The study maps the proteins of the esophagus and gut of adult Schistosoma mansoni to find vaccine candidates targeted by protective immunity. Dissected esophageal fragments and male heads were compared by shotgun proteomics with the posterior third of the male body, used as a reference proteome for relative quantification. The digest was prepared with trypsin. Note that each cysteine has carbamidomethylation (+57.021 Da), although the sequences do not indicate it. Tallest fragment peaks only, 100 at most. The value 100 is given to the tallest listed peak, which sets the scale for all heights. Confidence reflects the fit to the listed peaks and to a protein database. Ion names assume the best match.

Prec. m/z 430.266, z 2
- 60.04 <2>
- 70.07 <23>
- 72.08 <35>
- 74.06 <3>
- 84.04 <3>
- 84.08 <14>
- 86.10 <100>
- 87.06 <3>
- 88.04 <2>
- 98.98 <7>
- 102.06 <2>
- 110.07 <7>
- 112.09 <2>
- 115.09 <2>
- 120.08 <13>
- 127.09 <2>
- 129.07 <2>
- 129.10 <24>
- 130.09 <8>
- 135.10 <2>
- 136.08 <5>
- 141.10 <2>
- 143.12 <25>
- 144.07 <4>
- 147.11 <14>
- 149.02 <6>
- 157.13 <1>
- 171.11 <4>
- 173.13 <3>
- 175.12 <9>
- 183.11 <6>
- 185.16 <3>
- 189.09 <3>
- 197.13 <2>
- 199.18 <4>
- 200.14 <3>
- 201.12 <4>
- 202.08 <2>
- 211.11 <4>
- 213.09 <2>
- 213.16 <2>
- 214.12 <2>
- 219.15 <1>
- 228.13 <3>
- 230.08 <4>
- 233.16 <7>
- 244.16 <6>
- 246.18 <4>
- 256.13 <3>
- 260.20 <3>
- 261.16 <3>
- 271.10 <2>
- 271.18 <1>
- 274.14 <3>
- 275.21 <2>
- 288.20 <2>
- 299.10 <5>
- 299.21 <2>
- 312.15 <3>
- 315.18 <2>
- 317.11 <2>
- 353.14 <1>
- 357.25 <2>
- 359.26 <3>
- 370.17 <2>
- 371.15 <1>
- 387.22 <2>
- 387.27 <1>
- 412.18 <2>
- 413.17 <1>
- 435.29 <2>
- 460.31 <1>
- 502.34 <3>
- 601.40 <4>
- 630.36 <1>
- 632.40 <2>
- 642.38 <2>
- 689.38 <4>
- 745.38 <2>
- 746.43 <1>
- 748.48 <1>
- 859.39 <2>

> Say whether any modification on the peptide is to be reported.
No modifications to list.

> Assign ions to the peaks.
147.11  y1 +K
246.18  y2 +V
359.26  y3 +L
632.40  y6 +SSV
228.13  b2 +LN
129.10  y1-18
130.09  y1-17
211.11  b2-17
200.14  a2
256.13  int(SSV-18)
274.14  int(SSV)
387.22  int(SSVL)
60.04  Imm-S
72.08  Imm-V
84.08  Imm-K-17
86.10  Imm-L/I
87.06  Imm-N

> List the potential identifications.
#1 LNSSVLVK - 99%

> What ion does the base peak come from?
The annotation at m/z 86.10 is Imm-L/I, which stands for the immonium ion of leucine or isoleucine.

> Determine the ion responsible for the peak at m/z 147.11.
m/z: 147.11 | Ion: y1 | Description: the last residue (K), charge 1+

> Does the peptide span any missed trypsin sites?
No site was missed.

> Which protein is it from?
Pentatricopeptide repeat-containing protein (A0A3Q0KQE9), residues 485 to 492 (other genes whose proteins hold it: 1).